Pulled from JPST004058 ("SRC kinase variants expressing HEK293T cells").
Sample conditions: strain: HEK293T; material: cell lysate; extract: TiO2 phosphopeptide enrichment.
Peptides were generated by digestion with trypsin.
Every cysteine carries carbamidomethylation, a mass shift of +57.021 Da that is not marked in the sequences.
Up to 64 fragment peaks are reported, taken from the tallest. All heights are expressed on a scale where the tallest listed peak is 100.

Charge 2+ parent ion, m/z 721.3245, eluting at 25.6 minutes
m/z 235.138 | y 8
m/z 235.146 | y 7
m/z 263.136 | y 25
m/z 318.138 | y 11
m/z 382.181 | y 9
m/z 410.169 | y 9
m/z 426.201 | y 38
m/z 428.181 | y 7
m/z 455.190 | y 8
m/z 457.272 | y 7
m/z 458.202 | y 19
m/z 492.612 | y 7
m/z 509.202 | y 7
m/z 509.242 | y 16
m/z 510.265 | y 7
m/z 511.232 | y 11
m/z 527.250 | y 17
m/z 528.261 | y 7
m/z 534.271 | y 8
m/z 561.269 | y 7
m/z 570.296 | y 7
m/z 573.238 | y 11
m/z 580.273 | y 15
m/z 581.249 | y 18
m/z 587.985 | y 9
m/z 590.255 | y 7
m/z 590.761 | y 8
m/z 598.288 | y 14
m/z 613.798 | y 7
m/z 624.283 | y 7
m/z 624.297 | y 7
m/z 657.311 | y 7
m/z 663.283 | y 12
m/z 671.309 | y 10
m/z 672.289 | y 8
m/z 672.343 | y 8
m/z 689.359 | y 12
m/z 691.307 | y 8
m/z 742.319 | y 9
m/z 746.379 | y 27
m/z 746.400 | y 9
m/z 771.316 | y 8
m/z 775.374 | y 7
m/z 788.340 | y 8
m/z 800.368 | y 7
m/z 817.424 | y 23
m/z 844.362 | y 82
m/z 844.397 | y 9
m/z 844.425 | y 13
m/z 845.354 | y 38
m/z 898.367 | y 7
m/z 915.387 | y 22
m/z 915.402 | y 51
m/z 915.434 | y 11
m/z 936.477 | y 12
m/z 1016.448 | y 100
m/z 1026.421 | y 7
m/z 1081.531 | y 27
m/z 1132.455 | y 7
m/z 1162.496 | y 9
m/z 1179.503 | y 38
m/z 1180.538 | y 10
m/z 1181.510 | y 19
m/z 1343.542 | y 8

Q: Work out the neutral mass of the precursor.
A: Using (m/z − 1.00728) × 2, the mass is 1440.634 Da.

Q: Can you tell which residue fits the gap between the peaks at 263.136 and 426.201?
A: Taking the difference yields 163.065, in agreement with tyrosine (Y), residue mass 163.063.

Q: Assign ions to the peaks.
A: y_5 at 624.28; y_7 +GY at 844.36; y_8 +A at 915.40; y_8++ at 458.20; y_9 +T at 1016.45; y_10 +Y at 1179.50; y_10++ at 590.26; b_2 +VY at 263.14; b_3 +Y at 426.20; b_4 +T at 527.25; b_5 +A at 598.29; y_6-H3PO4 at 689.36; y_7-H3PO4 at 746.38; y_8-H3PO4 at 817.42; y_8-NH3 at 898.37; y_10-H3PO4 at 1081.53; y_10-NH3 at 1162.50; y_10-H2O++ at 581.25; y_11-NH3++ at 663.28; b_4-H2O at 509.24; b_5-H2O at 580.27; b_7-H2O at 800.37; b_8-NH3 at 915.39; a_2 at 235.15; a_5 at 570.30; prec-H3PO4++ at 672.34; int. YYT-H2O at 410.17; int. YYT at 428.18; y_10++ isotope at 590.76

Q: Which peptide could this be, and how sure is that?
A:
  VYYTAGYNS(ph)PVK - high